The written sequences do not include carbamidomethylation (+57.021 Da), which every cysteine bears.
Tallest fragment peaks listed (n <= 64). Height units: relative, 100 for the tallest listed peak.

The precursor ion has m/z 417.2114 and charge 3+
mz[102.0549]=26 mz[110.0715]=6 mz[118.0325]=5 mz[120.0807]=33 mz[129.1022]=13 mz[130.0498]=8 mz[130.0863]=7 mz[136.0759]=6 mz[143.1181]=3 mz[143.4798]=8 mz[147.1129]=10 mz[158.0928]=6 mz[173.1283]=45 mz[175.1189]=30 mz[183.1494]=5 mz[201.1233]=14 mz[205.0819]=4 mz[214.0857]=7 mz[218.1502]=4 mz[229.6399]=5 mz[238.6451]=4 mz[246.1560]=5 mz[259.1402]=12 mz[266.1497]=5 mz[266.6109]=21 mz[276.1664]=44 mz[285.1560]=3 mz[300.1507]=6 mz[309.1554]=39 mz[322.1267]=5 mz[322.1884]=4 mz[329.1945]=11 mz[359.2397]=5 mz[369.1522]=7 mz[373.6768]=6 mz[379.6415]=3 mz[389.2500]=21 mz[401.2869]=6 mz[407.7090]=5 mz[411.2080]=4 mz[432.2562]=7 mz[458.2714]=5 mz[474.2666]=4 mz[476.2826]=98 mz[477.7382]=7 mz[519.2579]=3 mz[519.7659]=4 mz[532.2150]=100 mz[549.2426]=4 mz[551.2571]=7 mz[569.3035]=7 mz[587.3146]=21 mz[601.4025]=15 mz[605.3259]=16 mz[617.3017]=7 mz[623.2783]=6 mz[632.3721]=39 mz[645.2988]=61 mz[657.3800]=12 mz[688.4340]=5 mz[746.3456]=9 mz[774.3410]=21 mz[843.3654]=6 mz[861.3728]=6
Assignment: YRN(-17.03)DLESLTR [70%]
Measured neutral mass: 1248.612 Da
Ion assignments:
532.2150 → b4
476.2826 → y4
645.2988 → b5
173.1283 → SL-28 internal
276.1664 → y2
175.1189 → y1
102.0549 → imm(E)
266.6109 → b4^2
587.3146 → y5-18
774.3410 → b6
389.2500 → y3
605.3259 → y5
201.1233 → SL internal
259.1402 → y2-17
746.3456 → a6
617.3017 → a5
369.1522 → RN(-17.03)D internal
136.0759 → imm(Y)
861.3728 → b7
843.3654 → b7-18
158.0928 → y1-17
229.6399 → y4-18^2
458.2714 → y4-18
238.6451 → y4^2
411.2080 → prec-18^3

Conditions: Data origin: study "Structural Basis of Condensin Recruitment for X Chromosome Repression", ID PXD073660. Source species: Caenorhabditis elegans. Sample conditions: treatment: BS3 cross-linking; dose: 0.5 mM BS3; extract: in-gel trypsin digest of cross-linked bands. Enzymatic digestion was performed using trypsin. The spectra were recorded on Orbitrap Ascend.